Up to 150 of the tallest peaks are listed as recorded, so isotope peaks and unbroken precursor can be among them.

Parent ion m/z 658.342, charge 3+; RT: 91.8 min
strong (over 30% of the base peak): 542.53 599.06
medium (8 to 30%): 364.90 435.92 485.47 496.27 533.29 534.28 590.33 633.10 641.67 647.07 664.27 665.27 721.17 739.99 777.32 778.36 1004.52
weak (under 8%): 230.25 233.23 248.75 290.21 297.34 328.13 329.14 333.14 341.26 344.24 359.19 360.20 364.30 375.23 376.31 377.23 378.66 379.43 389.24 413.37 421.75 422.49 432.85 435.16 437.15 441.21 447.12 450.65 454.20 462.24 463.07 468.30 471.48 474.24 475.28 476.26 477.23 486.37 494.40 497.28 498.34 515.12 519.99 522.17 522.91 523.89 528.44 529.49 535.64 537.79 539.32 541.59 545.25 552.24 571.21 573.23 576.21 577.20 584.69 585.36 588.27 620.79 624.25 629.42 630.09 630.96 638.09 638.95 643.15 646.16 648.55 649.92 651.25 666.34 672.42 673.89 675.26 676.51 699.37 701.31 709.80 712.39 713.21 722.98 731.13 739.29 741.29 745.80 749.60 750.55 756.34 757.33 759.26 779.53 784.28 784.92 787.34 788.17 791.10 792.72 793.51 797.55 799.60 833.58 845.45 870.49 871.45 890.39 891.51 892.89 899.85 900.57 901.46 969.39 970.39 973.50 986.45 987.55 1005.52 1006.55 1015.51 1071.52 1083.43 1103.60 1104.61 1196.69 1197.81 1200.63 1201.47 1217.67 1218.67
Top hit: [TMT6plex]-EHPYNVNLIMGSVDR (prob. 0.99)
Molecular formula: C83[13C]4H138N23[15N]O26S
Share of listed intensity explained: 63%
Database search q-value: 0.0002
Protein's organism: Paratrimastix pyriformis
Observed mass: 1972.004 Da
Order taken from the database: E1-H2, P3-Y4, S12-R15
Explained peaks: 378.66 is b4^2; 435.92 is b5^2; 476.26 is y4; 477.23 is y4+i; 485.47 is b6^2; 496.27 is b2; 497.28 is b2+i; 533.29 is y5; 534.28 is y5+i; 542.53 is b7^2; 599.06 is b8^2; 664.27 is y6; 721.17 is b10^2; 749.60 is b11^2; 756.34 is b4; 757.33 is b4+i; 777.32 is y7; 778.36 is y7+i; 870.49 is b5; 871.45 is b5+i; 890.39 is y8; 891.51 is y8+i; 1004.52 is y9; 1005.52 is y9+i; 1103.60 is y10; 1104.61 is y10+i; 1217.67 is y11

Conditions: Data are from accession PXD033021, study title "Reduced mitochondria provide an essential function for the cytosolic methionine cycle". The specimen is from Paratrimastix pyriformis. Recorded for this sample: material: cells; tmt channels: differential centrifugation subcellular fractions (LOPIT). Cleaved with trypsin. Recorded with CID fragmentation (instrument: Orbitrap Fusion). Fragment m/z values are accurate only to about 0.5.